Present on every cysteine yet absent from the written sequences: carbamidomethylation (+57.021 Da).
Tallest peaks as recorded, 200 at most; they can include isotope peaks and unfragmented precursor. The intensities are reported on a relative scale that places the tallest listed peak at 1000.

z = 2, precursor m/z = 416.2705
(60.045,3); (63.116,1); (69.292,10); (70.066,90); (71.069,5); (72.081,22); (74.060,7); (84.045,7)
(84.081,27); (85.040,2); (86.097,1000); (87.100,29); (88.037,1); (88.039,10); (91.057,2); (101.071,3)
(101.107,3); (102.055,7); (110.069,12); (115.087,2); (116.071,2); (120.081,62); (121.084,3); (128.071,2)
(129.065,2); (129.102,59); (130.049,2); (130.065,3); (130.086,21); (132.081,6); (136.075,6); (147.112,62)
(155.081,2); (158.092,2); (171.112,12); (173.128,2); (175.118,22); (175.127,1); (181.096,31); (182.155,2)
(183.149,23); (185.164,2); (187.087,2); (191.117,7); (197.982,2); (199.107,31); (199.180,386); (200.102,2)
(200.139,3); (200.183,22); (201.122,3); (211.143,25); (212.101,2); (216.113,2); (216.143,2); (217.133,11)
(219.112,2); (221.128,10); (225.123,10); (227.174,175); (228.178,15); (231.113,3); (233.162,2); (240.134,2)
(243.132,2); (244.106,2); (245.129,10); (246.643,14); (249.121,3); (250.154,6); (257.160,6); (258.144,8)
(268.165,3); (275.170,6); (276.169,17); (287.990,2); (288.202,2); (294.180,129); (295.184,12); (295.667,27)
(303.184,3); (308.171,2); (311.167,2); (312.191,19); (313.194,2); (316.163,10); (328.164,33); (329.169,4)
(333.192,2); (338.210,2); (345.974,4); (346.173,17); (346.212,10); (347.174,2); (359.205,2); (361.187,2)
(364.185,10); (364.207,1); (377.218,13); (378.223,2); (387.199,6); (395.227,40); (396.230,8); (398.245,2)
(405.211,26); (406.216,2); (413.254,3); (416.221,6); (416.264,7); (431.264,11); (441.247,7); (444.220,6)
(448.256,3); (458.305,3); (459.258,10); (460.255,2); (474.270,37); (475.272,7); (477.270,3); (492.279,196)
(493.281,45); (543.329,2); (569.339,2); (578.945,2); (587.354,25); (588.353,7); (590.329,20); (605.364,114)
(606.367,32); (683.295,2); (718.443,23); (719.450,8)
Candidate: LLLPTFK [near certain, 99%]
Mods: none
Calculated mass: 830.5266 Da
Precursor error: -0.2 ppm
Matched intensity: 88%
Order not shown by the fragments: none
Ion assignments: 70.07: immonium P | 71.07: immonium P iso1 | 74.06: immonium T | 84.08: immonium K-17 | 86.10: immonium L/I | 87.10: immonium L/I iso1 | 101.11: immonium K | 120.08: immonium F | 121.08: immonium F iso1 | 129.10: y1-18 | 130.09: y1-17 | 147.11: y1 | 171.11: internal PT-28 | 181.10: internal PT-18 | 183.15: internal LP-28 | 199.11: internal PT | 199.18: a2 | 200.18: a2 iso1 | 211.14: internal LP | 221.13: internal TF-28 | 227.17: b2 | 228.18: b2 iso1 | 231.11: internal TF-18 | 246.64: y4^2 | 249.12: internal TF | 276.17: y2-18 | 294.18: y2 | 295.18: y2 iso1 | 303.18: y5^2 | 312.19: internal LPT | 313.19: internal LPT iso1 | 328.16: internal PTF-18 | 329.17: internal PTF-18 iso1 | 346.17: internal PTF | 347.17: internal PTF iso1 | 377.22: y3-18 | 378.22: y3-18 iso1 | 395.23: y3 | 396.23: y3 iso1 | 459.26: internal LPTF | 474.27: y4-18 | 475.27: y4-18 iso1 | 492.28: y4 | 493.28: y4 iso1 | 587.35: y5-18 | 588.35: y5-18 iso1 | 605.36: y5 | 606.37: y5 iso1 | 718.44: y6 | 719.45: y6 iso1

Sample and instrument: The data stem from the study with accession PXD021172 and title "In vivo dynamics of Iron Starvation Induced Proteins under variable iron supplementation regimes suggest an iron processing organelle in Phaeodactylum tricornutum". The sample analysed here came from Phaeodactylum tricornutum. Conditions of this sample: material: cells. Digestion was done with trypsin. The instrument was Q Exactive Plus.